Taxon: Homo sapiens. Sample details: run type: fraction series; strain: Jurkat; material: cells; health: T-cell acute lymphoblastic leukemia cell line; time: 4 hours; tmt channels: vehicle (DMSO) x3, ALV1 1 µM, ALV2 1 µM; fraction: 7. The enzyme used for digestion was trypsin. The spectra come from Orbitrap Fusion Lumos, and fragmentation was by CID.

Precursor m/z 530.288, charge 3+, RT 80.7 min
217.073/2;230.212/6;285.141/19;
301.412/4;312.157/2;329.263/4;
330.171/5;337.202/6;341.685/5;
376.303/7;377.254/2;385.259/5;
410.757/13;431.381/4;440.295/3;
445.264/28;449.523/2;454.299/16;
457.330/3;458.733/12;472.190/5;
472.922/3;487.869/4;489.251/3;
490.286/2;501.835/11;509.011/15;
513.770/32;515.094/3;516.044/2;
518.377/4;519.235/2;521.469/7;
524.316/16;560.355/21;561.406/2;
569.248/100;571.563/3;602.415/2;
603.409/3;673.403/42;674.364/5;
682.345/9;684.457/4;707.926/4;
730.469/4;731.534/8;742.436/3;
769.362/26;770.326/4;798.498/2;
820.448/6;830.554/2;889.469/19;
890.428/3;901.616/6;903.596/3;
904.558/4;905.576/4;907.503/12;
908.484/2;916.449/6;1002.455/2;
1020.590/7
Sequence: [TMT6plex]-TTQLFSLPC[Carbamidomethyl]HR [99%]
Modified residues: a TMT 6/10/11-plex tag on the N-terminus and carbamidomethylation on C9
Elemental formula: C67[13C]4H114N19[15N]O19S
Share of listed intensity explained: 47%
Protein: Ataxin-1-like (ATXN1L, P0C7T5)
Species: Homo sapiens
Precursor neutral mass: 1587.842 Da
Order not shown by the fragments: T1-L4, C9-R11
Fragment matches: y4++ at 285.14 | y5++ at 341.69 | y7++ at 458.73 | y3 at 472.19 | y4 at 569.25 | b4 at 673.40 | y5 at 682.35 | y6 at 769.36 | b5 at 820.45 | b6-H2O at 889.47 | b6 at 907.50 | y7 at 916.45 | b7 at 1020.59